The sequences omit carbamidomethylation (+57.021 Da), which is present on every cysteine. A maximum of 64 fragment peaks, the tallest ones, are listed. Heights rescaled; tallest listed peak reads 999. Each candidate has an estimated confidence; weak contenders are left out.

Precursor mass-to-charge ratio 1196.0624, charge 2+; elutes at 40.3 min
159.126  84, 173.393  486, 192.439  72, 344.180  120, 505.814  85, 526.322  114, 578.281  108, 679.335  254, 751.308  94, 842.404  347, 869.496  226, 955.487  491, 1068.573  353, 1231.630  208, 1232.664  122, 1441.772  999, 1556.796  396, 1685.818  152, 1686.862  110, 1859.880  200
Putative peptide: EATETSSEDPLYILYTSGTTGR
How sure: fairly confident, 90%
Modifications: none
Molecular formula: C102H159N25O41
Theoretical neutral mass: 2390.1125 Da
Precursor mass error: -1.0 ppm
Intensity explained: 70%
Bonds covered: 10 of 21
Species: Ferrimicrobium acidiphilum
Observed mass: 2390.110 Da
Peaks accounted for:
159.126  84 n/a, 173.393  486 n/a, 192.439  72 n/a, 344.180  120 n/a, 505.814  85 n/a, 526.322  114 n/a, 578.281  108 y6, 679.335  254 y7, 751.308  94 n/a, 842.404  347 y8, 869.496  226 n/a, 955.487  491 y9, 1068.573  353 y10, 1231.630  208 y11, 1232.664  122 n/a, 1441.772  999 y13, 1556.796  396 y14, 1685.818  152 y15, 1686.862  110 n/a, 1859.880  200 y17

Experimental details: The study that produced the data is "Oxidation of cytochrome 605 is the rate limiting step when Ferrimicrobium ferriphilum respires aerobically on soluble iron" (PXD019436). The analysed material came from Ferrimicrobium acidiphilum DSM 19497. Conditions of this sample: run type: fraction series; strain: DSM 19497; material: cells; fraction: basic reverse phase fraction 09. Protease: trypsin. Note that the data were acquired on Orbitrap Fusion with HCD fragmentation.